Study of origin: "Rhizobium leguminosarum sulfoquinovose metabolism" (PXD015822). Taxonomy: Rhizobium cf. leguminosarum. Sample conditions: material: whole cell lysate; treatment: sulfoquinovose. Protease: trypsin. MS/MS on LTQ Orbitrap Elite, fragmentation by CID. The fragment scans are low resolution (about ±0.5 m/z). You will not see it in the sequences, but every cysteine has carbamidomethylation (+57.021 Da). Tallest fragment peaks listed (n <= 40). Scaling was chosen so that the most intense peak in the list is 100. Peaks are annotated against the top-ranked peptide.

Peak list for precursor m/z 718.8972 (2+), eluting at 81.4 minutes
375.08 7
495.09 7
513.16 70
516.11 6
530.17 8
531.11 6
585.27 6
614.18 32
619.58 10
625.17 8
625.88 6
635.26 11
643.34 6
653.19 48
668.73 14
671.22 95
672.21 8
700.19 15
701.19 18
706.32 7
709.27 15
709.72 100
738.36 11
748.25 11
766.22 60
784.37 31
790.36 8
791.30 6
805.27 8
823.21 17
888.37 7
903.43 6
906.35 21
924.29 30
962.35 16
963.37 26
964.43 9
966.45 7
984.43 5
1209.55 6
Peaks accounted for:
513.16 y_4+
614.18 y_5+ +T
671.22 y_6+ +G
784.37 y_7+ +I
984.43 y_9+ +SL
653.19 b_6+
766.22 b_7+ +I
823.21 b_8+ +G
924.29 b_9+ +T
495.09 y_4-H2O+
966.45 y_9-H2O+
635.26 b_6-H2O+
748.25 b_7-H2O+
805.27 b_8-H2O+
906.35 b_9-H2O+
625.17 a_6+
709.72 p-H2O++
672.21 y_6+ isotope
Potential peptides:
1. AAFYSLIGTPLQR [0.90]
Elemental formula: C67H105N17O18
Calculated monoisotopic mass: 1435.7823 Da
Precursor error: -1.7 ppm
Bond coverage: 5 of 12
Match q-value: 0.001
Residues whose order the peaks leave open: A1-Y4, S5-L6, P10-R13